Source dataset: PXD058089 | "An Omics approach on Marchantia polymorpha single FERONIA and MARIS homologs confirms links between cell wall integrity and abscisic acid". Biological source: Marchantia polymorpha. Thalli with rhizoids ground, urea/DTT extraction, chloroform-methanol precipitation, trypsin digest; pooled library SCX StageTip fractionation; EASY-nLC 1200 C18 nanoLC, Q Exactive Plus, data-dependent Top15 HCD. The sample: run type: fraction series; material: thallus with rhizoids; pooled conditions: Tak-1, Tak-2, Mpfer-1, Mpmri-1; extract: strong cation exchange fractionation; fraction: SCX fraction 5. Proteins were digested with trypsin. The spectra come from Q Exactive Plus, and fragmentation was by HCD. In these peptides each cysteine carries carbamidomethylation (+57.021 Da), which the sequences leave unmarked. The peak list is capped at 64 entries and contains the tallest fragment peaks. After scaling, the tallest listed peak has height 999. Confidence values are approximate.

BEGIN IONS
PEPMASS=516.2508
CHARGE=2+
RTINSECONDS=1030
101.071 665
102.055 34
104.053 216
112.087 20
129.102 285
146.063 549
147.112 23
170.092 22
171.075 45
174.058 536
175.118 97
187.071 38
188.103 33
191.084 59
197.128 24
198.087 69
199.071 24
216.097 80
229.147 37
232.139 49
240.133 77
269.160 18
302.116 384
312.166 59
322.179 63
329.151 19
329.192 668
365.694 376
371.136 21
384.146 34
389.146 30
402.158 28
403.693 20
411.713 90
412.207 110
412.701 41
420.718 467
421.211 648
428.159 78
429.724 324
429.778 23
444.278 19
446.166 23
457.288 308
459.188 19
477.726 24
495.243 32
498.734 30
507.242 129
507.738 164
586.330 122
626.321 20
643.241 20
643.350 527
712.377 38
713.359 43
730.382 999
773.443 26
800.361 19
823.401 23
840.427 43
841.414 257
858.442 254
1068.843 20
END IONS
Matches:
#1 [+42.0106]-MQSGEKPGR (0.99)
Molecular formula: C41H70N14O15S; Bond coverage: 8 of 8; Protein match: Uncharacterized protein (Mp_1g11190, A0AAF6ANX7); Protein positions: 1-9; Organism: Marchantia polymorpha; Neutral mass: 1030.487 Da; Order not fixed by the main ion series: none
Fragment assignments:
m/z 730.382: y7
m/z 329.192: y3
m/z 101.071: Q immonium
m/z 421.211: y8-NH3 2+
m/z 146.063: a1
m/z 174.058: b1
m/z 643.350: y6
m/z 420.718: y8-H2O 2+
m/z 302.116: b2
m/z 365.694: y7 2+
m/z 429.724: y8 2+
m/z 457.288: y4
m/z 841.414: y8-NH3
m/z 858.442: y8
m/z 104.053: M immonium
m/z 507.738: parent-NH3 2+
m/z 507.242: parent-H2O 2+
m/z 586.330: y5
m/z 175.118: y1
m/z 216.097: internal QS
m/z 428.159: b4-H2O
m/z 198.087: internal QS-H2O
m/z 322.179: y6 2+
m/z 312.166: y3-NH3
m/z 232.139: y2
m/z 840.427: y8-H2O
m/z 713.359: y7-NH3
m/z 712.377: y7-H2O
m/z 187.071: internal GE
m/z 229.147: y4 2+
m/z 102.055: E immonium
m/z 188.103: internal QS-CO
m/z 389.146: b3
m/z 402.158: internal QSGE
m/z 446.166: b4
m/z 371.136: b3-H2O
m/z 626.321: y6-NH3
m/z 112.087: R-NH3 immonium
m/z 800.361: b7